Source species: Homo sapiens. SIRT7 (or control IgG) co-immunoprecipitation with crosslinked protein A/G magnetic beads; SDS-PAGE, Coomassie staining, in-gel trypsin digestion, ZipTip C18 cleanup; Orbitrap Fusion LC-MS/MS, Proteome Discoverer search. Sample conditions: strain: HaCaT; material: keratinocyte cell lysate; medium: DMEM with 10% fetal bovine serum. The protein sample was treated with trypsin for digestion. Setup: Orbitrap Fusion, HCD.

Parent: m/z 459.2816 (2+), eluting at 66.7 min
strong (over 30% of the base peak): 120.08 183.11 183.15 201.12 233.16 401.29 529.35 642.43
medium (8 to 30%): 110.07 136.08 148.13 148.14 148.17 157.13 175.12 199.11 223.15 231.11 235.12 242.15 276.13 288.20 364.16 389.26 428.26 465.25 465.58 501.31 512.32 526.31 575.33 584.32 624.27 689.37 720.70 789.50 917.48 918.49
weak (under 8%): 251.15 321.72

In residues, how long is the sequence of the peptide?
Number of residues: 8.

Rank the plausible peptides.
GAFIQLLR
How sure: 99%

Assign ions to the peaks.
mz,ion
120.08,immonium F
175.12,y1
242.15,internal IQ
276.13,b3
288.20,y2
321.72,y5++
401.29,y3
512.32,y4-NH3
529.35,y4
642.43,y5
789.50,y6

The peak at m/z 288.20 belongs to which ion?
You are looking at y2 at m/z 288.20, which corresponds to the last 2 residues (LR), charge 1+.

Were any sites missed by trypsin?
No missed cleavages.

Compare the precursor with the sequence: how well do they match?
Referenced to the computed m/z of 459.2820, the error is -0.9 ppm.

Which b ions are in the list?
b3.